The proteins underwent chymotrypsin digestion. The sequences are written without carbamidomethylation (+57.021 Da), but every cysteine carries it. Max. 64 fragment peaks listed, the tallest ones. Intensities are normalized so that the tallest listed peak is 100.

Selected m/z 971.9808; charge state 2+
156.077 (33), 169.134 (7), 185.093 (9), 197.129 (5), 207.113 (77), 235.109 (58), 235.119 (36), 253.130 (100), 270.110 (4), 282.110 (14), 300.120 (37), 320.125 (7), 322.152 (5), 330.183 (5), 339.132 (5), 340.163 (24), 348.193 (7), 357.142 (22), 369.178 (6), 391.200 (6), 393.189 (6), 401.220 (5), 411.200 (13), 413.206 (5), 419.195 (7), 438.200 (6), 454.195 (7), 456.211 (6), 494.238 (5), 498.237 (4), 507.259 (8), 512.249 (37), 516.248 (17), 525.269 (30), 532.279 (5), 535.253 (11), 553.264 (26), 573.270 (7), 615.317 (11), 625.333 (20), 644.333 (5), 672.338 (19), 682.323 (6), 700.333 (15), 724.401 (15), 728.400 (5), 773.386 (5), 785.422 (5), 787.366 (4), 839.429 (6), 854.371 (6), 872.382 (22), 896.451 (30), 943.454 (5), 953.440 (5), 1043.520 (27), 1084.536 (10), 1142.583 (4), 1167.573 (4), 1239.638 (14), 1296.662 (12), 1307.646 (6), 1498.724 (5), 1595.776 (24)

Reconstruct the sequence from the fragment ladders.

The 2+ precursor at m/z 971.9808 corresponds to a neutral mass of 1941.947 Da.

The y ions, taken from the C-terminus, build up from water plus a proton (19.018):
y1 156.077: +137.059 = H
y2 253.130: +97.053 = P
y3 340.163: +87.033 = S
y4 411.200: +71.037 = A
y5 512.249: +101.049 = T
y6 625.333: +113.084 = L/I
y7 724.401: +99.068 = V
y8 839.429: +115.028 = D
y9 896.451: +57.022 = G
y10 1043.520: +147.069 = F
y11 1142.583: +99.063 = V
y12 1239.638: +97.055 = P
y13 1296.662: +57.024 = G
y15 1498.724: +202.062 = a gap (could be A + M, or D + S, in either order)
y16 1595.776: +97.052 = P
Mass difference, last y ion to MH+: 347.18 = a gap, not read here

b ladder, read from the N-terminal end, beginning with a proton (1.007):
b2 235.109: +234.102 = a gap (could be A + Y, or F + S, or H + P, in either order)
b3 348.193: +113.084 = L/I
b5 532.279: +184.086 = a gap (could be P + S, in either order)

Given the precursor mass, the b ion at 532.279 and the y ion at 1498.724 break bonds that are 87.04 apart: S
Given the precursor mass, the b ion at 532.279 and the y ion at 1296.662 break bonds that are 115.02 apart: D

The steps fix [234.102]LPSDGPVFGDVLTASPH, where a mass stands for residues that they leave open. Any L could be I.

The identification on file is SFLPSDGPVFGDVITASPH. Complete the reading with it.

SF accounts for the 234.102 gap (calc. 234.100).
The whole peptide comes to 1941.947 Da, against 1941.947 measured.

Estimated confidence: high, 99%
Annotation: y(1) = 156.077 | y(2) = 253.130 | y(3) = 340.163 | y(4) = 411.200 | y(5) = 512.249 | y(6) = 625.333 | y(7) = 724.401 | y(8) = 839.429 | y(9) = 896.451 | y(10) = 1043.520 | y(11) = 1142.583 | y(12) = 1239.638 | y(13) = 1296.662 | y(15) = 1498.724 | y(16) = 1595.776 | b(2) = 235.109 | b(3) = 348.193 | b(5) = 532.279 | y(2)-H2O = 235.119 | y(3)-H2O = 322.152 | y(4)-H2O = 393.189 | y(5)-H2O = 494.238 | b(3)-H2O = 330.183 | a(2) = 207.113 | internal-PV-CO = 169.134 | internal-PS = 185.093 | internal-PV = 197.129 | internal-DGP = 270.110 | internal-PSD-H2O = 282.110 | internal-PSD = 300.120 | internal-FGD = 320.125 | internal-PSDG = 357.142 | internal-DGPV = 369.178 | internal-GPVF = 401.220 | internal-LPSD = 413.206 | internal-VFGD = 419.195 | internal-PSDGP = 454.195 | internal-PVFGD = 516.248 | internal-PSDGPV = 553.264 | internal-PVFGDV = 615.317